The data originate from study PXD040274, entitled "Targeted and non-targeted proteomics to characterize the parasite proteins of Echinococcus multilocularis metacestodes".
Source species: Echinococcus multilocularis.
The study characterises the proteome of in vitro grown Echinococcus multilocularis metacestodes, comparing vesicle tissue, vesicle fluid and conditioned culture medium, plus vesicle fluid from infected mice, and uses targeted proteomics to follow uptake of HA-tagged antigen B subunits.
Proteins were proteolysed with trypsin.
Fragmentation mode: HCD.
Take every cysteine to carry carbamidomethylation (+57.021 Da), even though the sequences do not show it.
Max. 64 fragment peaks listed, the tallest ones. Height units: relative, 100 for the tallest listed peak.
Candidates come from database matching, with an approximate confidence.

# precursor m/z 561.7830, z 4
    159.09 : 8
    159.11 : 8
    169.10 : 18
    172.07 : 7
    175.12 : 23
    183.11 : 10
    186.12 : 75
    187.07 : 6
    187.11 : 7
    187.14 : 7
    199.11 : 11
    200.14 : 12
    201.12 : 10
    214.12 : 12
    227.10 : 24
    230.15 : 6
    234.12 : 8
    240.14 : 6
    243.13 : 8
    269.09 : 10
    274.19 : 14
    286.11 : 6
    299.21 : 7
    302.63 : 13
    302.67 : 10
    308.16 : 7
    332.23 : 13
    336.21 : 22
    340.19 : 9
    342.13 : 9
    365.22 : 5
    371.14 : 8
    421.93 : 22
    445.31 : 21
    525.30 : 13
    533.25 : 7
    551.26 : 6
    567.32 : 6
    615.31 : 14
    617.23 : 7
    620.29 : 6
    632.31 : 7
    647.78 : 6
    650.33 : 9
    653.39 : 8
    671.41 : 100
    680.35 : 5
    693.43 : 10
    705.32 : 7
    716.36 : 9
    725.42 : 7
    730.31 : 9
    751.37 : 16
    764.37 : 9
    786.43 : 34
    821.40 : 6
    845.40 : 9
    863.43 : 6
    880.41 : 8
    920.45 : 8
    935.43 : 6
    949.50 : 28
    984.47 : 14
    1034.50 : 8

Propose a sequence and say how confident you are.
NVENHGLVGNNFYDPELGKK, 0.99

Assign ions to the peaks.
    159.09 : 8 unassigned
    159.11 : 8 unassigned
    169.10 : 18 unassigned
    172.07 : 7 int GN
    175.12 : 23 unassigned
    183.11 : 10 unassigned
    186.12 : 75 a2
    187.07 : 6 unassigned
    187.11 : 7 unassigned
    187.14 : 7 unassigned
    199.11 : 11 int PE-CO
    200.14 : 12 unassigned
    201.12 : 10 unassigned
    214.12 : 12 b2
    227.10 : 24 int PE
    230.15 : 6 unassigned
    234.12 : 8 unassigned
    240.14 : 6 unassigned
    243.13 : 8 int EL
    269.09 : 10 unassigned
    274.19 : 14 unassigned
    286.11 : 6 int GNN
    299.21 : 7 int LGK
    302.63 : 13 unassigned
    302.67 : 10 unassigned
    308.16 : 7 unassigned
    332.23 : 13 y3
    336.21 : 22 y6²⁺
    340.19 : 9 int PEL
    342.13 : 9 int DPE
    365.22 : 5 unassigned
    371.14 : 8 unassigned
    421.93 : 22 unassigned
    445.31 : 21 y4
    525.30 : 13 int PELGK
    533.25 : 7 unassigned
    551.26 : 6 unassigned
    567.32 : 6 unassigned
    615.31 : 14 unassigned
    617.23 : 7 unassigned
    620.29 : 6 unassigned
    632.31 : 7 unassigned
    647.78 : 6 unassigned
    650.33 : 9 unassigned
    653.39 : 8 y6-H2O
    671.41 : 100 y6
    680.35 : 5 unassigned
    693.43 : 10 unassigned
    705.32 : 7 unassigned
    716.36 : 9 unassigned
    725.42 : 7 unassigned
    730.31 : 9 unassigned
    751.37 : 16 unassigned
    764.37 : 9 b7
    786.43 : 34 y7
    821.40 : 6 unassigned
    845.40 : 9 unassigned
    863.43 : 6 b8
    880.41 : 8 unassigned
    920.45 : 8 b9
    935.43 : 6 unassigned
    949.50 : 28 y8
    984.47 : 14 unassigned
    1034.50 : 8 b10

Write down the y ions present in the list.
y3, y4, y6, y7 and y8.

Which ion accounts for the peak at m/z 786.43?
m/z 786.43 is y7: the last 7 residues (DPELGKK), charge 1+.

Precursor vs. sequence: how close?
Taking 561.7816 as the calculated m/z, the error equals +2.6 ppm.

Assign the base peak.
mz=671.41; ion=y6; description=the last 6 residues (PELGKK), charge 1+